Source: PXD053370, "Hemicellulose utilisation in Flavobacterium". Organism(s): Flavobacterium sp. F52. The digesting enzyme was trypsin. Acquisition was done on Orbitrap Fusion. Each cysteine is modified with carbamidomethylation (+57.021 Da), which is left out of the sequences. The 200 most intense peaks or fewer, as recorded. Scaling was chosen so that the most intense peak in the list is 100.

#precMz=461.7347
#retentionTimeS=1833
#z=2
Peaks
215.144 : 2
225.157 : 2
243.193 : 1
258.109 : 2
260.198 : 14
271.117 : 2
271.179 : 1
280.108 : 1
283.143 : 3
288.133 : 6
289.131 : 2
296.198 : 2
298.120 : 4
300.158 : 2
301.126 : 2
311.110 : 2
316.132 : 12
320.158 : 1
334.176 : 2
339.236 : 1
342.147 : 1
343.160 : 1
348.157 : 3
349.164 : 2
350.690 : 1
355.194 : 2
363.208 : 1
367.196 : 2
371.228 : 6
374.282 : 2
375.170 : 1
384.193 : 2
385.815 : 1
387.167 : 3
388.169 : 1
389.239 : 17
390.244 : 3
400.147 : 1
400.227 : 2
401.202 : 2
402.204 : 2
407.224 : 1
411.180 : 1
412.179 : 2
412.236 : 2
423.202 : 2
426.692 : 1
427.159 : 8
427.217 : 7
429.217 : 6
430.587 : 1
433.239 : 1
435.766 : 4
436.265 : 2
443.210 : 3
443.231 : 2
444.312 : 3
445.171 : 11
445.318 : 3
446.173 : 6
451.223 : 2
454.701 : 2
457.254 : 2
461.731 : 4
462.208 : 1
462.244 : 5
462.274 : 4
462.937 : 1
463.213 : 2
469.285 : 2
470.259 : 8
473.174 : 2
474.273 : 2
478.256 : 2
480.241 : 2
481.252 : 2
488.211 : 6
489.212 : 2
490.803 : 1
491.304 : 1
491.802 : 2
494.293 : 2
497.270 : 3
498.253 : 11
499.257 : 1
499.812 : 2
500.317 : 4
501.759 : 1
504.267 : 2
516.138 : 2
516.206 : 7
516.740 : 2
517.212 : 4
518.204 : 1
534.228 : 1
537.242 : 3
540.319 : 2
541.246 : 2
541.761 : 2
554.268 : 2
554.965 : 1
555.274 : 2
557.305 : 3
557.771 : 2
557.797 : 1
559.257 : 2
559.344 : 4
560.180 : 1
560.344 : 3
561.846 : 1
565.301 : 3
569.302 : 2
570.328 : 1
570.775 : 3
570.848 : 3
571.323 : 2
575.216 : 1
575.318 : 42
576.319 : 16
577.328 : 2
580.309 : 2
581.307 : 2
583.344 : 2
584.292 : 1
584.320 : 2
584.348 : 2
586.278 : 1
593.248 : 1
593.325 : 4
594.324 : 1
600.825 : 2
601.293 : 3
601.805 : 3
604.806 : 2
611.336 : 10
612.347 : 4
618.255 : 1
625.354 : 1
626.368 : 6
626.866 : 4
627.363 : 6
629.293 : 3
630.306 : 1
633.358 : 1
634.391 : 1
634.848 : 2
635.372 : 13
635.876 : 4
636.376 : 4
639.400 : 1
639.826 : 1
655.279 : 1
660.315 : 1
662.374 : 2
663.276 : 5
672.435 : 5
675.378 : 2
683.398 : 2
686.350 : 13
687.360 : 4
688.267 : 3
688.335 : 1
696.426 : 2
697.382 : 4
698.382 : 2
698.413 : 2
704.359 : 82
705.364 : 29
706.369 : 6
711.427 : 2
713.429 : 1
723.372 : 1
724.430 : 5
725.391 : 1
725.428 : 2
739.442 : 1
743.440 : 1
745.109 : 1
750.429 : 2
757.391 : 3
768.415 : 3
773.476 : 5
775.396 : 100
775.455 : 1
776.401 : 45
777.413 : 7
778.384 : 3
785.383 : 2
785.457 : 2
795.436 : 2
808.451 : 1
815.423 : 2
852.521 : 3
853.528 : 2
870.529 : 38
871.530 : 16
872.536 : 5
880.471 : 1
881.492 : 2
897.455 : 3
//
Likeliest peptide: FAEWELK
Match probability: 99%
Modifications: none | Monoisotopic mass: 921.4596 Da | Bonds covered: 5 of 6 | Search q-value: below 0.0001 | Measured neutral mass: 921.455 Da | Residues whose order the peaks leave open: L6-K7
Annotated peaks:
260.198 y2
288.133 internal EW-CO
298.120 internal EW-H2O
316.132 internal EW
320.158 a3
348.157 b3
371.228 y3-H2O
387.167 internal AEW
388.169 internal AEW isotope
389.239 y3
390.244 y3 isotope
427.159 internal EWE-H2O
445.171 internal EWE
446.173 internal EWE isotope
516.206 internal AEWE
517.212 internal AEWE isotope
534.228 b4
557.305 y4-H2O
575.318 y4
576.319 y4 isotope
577.328 y4 2nd isotope
663.276 b5
686.350 y5-H2O
704.359 y5
705.364 y5 isotope
706.369 y5 2nd isotope
757.391 y6-H2O
775.396 y6
776.401 y6 isotope